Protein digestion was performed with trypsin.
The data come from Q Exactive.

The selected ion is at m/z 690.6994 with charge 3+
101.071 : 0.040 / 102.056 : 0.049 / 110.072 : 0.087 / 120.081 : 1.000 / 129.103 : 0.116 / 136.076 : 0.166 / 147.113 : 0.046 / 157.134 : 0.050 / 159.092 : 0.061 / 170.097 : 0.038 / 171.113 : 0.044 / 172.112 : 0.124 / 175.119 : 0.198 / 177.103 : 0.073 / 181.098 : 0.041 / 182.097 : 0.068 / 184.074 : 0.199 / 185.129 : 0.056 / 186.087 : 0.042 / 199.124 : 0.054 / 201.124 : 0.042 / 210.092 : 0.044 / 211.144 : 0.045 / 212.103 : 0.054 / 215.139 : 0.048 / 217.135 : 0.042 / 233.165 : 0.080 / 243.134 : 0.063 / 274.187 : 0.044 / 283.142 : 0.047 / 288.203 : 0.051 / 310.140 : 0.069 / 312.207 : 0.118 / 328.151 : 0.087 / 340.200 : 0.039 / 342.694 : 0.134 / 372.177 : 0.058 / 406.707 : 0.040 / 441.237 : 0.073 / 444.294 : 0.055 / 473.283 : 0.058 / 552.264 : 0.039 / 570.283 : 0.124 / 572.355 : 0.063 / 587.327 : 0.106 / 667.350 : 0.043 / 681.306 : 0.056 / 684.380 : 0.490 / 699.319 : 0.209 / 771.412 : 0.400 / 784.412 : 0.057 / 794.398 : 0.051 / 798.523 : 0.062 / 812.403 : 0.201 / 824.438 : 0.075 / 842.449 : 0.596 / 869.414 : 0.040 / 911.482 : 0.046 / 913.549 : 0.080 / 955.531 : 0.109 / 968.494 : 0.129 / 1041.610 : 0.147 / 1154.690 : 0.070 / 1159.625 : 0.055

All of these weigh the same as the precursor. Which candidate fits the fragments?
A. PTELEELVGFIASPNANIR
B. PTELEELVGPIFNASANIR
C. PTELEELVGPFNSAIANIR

It's A: PTELEELVGFIASPNANIR.

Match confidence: firm, 99%
Identified fragments:
imm F 120.081
y8 842.449
y6 684.380
y7 771.412
b6 699.319
b7 812.403
y1 175.119
y6²⁺ 342.694
b9 968.494
b5 570.283
y9 955.531
y5 587.327
b3 328.151
y8-H2O 824.438
b4 441.237
b3-H2O 310.140
EL internal 243.134
ELE internal 372.177
y4 473.283
a7 784.412
IA internal 185.129
b6-H2O 681.306
y11 1159.625
PN internal 212.103
b7-H2O 794.398
y2 288.203
IA-CO internal 157.134
imm E 102.056
EL-CO internal 215.139
PNA internal 283.142
b8 911.482
a2 171.113
y6-NH3 667.350
NA internal 186.087
b2-H2O 181.098
b5-H2O 552.264